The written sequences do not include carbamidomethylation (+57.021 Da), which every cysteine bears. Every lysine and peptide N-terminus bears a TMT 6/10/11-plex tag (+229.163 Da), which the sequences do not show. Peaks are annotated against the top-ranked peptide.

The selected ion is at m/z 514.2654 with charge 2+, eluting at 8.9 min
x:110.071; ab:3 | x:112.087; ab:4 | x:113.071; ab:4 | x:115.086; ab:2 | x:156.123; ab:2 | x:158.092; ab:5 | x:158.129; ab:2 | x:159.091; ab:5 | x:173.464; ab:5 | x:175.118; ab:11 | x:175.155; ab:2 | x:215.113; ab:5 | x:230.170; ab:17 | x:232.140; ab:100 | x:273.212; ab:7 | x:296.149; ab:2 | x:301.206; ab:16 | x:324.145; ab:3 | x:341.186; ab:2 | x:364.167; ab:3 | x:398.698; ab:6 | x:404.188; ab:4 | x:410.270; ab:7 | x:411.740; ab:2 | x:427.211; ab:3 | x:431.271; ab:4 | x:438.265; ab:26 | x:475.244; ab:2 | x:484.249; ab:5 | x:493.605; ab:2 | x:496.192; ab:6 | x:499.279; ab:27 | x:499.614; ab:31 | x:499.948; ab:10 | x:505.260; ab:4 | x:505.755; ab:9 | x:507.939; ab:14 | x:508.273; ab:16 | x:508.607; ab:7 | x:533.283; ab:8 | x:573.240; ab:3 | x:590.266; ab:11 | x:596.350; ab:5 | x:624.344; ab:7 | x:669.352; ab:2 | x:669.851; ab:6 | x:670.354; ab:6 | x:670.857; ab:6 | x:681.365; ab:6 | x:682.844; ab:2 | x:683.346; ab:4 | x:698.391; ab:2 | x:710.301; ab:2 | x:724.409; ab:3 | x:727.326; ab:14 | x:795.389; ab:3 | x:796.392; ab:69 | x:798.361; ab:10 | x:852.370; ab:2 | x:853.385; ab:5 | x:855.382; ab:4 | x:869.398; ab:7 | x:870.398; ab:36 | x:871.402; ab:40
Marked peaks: y1 +R at 175.118 | y2 +G at 232.140 | y4 +GD at 404.188 | y5 +W at 590.266 | y6 +H at 727.326 | y6++ at 364.167 | b1 +A at 301.206 | b2 +H at 438.265 | b3 +W at 624.344 | b4 +G at 681.365 | b4++ at 341.186 | b5 +D at 796.392 | b5++ at 398.698 | b6++ +G at 427.211 | y1-NH3 at 158.092 | y2-NH3 at 215.113 | y5-NH3 at 573.240 | y6-NH3 at 710.301 | a1 at 273.212 | a2 at 410.270 | a3 at 596.350 | prec-H2O++ at 505.260 | prec-NH3++ at 505.755 | internal HW-CO at 296.149 | internal HW at 324.145 | internal HWGD at 496.192 | imm(H) at 110.071 | imm(R-NH3) at 112.087 | imm(W) at 159.091 | cleaved tag at 230.170
Leading candidate: AHWGDGR, 99%
Molecular formula: C42[13C]4H67N14[15N]O12
Intensity explained: 56%
Bonds covered: 6 of 6
Order not fixed by the main ion series: none

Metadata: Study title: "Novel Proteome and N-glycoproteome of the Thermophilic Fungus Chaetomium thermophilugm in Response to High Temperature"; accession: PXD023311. Derived from Thermochaetoides thermophila. Enzyme: trypsin. Run on Q Exactive Plus, fragmented with HCD.